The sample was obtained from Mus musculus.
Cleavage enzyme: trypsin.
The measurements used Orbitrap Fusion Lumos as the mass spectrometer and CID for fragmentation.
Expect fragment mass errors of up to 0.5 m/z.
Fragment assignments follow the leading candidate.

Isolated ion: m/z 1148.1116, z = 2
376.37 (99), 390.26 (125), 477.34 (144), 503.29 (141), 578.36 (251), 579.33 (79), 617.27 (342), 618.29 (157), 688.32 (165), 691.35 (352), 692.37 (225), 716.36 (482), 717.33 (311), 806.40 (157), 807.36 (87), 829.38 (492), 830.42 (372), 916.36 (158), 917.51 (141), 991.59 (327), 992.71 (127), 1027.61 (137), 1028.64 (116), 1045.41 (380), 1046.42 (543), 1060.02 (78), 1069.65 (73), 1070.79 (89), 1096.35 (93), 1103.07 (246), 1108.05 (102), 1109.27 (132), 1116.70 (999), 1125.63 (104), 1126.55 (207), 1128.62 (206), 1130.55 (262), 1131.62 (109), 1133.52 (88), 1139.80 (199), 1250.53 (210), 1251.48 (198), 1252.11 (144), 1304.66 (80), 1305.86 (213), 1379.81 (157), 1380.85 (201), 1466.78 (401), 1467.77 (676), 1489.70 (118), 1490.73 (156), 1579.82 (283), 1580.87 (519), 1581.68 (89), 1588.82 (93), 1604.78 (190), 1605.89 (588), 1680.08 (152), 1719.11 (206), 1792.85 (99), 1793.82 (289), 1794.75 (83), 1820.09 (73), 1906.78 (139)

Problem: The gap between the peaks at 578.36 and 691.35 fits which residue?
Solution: Taking the difference yields 112.99, in agreement with leucine or isoleucine (L/I), residue mass 113.08.

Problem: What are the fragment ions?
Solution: y1 at 376.37 | b1 at 390.26 | y2 at 477.34 | b2 at 503.29 | y3 at 578.36 | y3 isotope at 579.33 | b3 at 617.27 | b3 isotope at 618.29 | a4 at 688.32 | y4 at 691.35 | b4 at 716.36 | y5 at 806.40 | y5 isotope at 807.36 | b5 at 829.38 | b6 at 916.36 | y7 at 991.59 | y7 isotope at 992.71 | b7-H2O at 1027.61 | b7 at 1045.41 | b8-H2O at 1126.55 | y8-H2O at 1133.52 | y9 at 1250.53 | y9 isotope at 1251.48 | b9 at 1304.66 | y10 at 1379.81 | y11 at 1466.78 | b11 at 1489.70 | y12 at 1579.82 | b12 at 1604.78 | y14 at 1792.85

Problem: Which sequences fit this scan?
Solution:
1. [TMT6plex]-C[Carbamidomethyl]INVLSEVC[Carbamidomethyl]GQDITTK[TMT6plex] - 99%

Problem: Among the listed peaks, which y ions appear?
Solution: y1, y2, y3, y4, y5, y7, y9, y10, y11, y12 and y14.

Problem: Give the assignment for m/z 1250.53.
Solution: m/z 1250.53: y9, the last 9 residues (VCGQDITTK), charge 1+.